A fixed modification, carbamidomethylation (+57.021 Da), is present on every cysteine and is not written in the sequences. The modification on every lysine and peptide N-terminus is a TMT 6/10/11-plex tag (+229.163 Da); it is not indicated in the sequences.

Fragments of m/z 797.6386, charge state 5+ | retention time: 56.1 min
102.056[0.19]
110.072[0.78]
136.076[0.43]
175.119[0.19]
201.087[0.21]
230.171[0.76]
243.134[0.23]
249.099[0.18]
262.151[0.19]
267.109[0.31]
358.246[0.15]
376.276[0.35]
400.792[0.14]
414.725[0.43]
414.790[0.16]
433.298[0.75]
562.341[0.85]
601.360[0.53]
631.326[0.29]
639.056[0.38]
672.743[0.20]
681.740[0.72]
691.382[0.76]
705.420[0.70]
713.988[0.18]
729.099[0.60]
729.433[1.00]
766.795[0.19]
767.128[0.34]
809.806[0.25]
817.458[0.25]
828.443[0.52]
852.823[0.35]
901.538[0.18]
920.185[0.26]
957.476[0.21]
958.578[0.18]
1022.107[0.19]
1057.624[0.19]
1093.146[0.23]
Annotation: y1 376.276, y2 433.298, y3 562.341, y4 691.382, y5 828.443, y5++ 414.725, b2++ 358.246, b3++ 414.790, b9++ 901.538, b9+++ 601.360, b10+++ 639.056, b11++ 1022.107, b11+++ 681.740, b12++ 1057.624, b12+++ 705.420, b13++ 1093.146, b13+++ 729.099, b14+++ 766.795, b15+++ 809.806, b16+++ 852.823, int(EA) 201.087, int(EL) 243.134, int(EH-H2O) 249.099, int(EH) 267.109, imm(E) 102.056, imm(H) 110.072, intact tag 230.171, b13+++ isotope 729.433, b14+++ isotope 767.128
Peptide: KQIE[Methyl]QEKSELQAALEEAEASLEHEEGK (less likely); alternatively KQIEQE[Methyl]KSELQAALEEAEASLEHEEGK (less likely); alternatively KQIEQEKSE[Methyl]LQAALEEAEASLEHEEGK (less likely)
Species: Mus musculus | Observed mass: 3983.157 Da

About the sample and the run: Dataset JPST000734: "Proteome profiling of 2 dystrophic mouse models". Species: Mus musculus. Experimental condition: strain: C57BL/6 background; material: tibialis anterior muscle; health: mixed: healthy and Duchenne muscular dystrophy models; time: 16 weeks of age; multiplexed genotypes: wild type, mdx, mdx52 (3 mice each); fraction: IEF fraction 55. Enzyme: trypsin. Spectra were recorded on Q Exactive using HCD fragmentation.